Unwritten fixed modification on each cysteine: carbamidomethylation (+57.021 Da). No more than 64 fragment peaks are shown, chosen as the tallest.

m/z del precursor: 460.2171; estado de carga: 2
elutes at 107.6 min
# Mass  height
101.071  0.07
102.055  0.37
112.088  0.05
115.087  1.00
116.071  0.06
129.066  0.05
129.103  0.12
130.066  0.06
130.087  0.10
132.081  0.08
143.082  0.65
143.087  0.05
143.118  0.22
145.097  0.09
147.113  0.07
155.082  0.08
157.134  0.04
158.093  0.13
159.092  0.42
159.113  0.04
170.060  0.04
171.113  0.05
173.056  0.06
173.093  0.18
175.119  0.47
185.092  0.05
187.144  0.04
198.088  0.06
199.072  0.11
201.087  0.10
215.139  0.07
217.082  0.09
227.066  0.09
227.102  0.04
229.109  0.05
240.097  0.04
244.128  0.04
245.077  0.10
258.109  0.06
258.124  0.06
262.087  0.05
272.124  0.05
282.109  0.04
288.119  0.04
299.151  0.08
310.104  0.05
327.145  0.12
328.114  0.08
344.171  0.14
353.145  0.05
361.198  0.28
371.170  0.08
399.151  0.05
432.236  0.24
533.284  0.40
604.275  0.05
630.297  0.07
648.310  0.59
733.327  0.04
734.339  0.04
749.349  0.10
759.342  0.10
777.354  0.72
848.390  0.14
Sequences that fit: {"AAEDTAWR": "very high, 99%"}
Modified residues: none
Monoisotopic mass: 918.4195 Da
Bonds covered: 7 of 7
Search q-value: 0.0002
Protein match: Bm6544 (Bm6544, A0A0I9N4S2)
Position in protein: 533-540
Neutral mass: 918.420 Da
Order not shown by the fragments: none
Explained peaks: imm(E) 102.055; imm(R-NH3) 112.088; a2 115.087; b2 143.082; int TA-CO 145.097; int TA-H2O 155.082; y1-NH3 158.093; imm(W) 159.092; int TA 173.093; y1 175.119; int DT-H2O 199.072; int AE 201.087; int DT 217.082; int ED-H2O 227.066; a3 244.128; int ED 245.077; int AW 258.124; b3 272.124; int DTA 288.119; y2-NH3 344.171; y2 361.198; y3 432.236; y4 533.284; y5-H2O 630.297; y5 648.310; y6-H2O 759.342; y6 777.354; y7 848.390

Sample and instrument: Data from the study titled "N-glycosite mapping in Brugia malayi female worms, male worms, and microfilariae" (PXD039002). The sample was taken from Brugia malayi. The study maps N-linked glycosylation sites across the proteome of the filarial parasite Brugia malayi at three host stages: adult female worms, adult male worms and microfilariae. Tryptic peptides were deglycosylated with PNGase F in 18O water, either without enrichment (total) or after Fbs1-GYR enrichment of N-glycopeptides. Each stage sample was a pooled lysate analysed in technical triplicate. The sample: material: whole worms; time: adult male; treatment: PNGase F deglycosylation in 18O water; extract: total tryptic peptides (no enrichment). Protein digestion was performed with trypsin. The peptides were measured on Q Exactive.